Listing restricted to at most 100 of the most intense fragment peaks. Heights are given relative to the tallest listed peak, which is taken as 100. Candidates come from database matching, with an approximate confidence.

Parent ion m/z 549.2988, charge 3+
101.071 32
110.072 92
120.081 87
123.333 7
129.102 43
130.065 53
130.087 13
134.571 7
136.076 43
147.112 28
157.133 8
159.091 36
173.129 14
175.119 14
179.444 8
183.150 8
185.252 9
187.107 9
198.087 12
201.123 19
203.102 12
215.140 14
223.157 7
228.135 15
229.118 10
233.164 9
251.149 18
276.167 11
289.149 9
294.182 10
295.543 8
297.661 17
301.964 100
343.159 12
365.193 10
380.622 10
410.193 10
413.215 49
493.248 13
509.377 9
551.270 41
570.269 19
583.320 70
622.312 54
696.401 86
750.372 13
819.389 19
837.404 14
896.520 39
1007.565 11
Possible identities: {"HLNWAQSLIGIHEK": 0.99}
Mods: none; Calculated mass: 1644.8736 Da; Mass error: +0.6 ppm; Bonds covered: 10 of 13; Order taken from the database: H1-L2, G10-I11, H12-E13
Fragment annotation: 147.112 is y1 | 413.215 is y3 | 583.320 is y5 | 696.401 is y6 | 896.520 is y8 | 251.149 is b2 | 365.193 is b3 | 551.270 is b4 | 622.312 is b5 | 750.372 is b6 | 837.404 is b7 | 129.102 is y1-H2O | 130.087 is y1-NH3 | 1007.565 is y9-NH3 | 819.389 is b7-H2O | 410.193 is b7-H2O++ | 223.157 is a2 | 173.129 is int. SL-CO | 201.123 is int. SL | 228.135 is int. LN | 101.071 is immonium Q | 110.072 is immonium H | 159.091 is immonium W

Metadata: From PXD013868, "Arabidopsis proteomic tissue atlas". The sample comes from Arabidopsis thaliana. The sample: strain: Columbia-0; genotype: wild type. Enzyme: trypsin. Acquisition details: instrument Q Exactive HF, fragmentation HCD.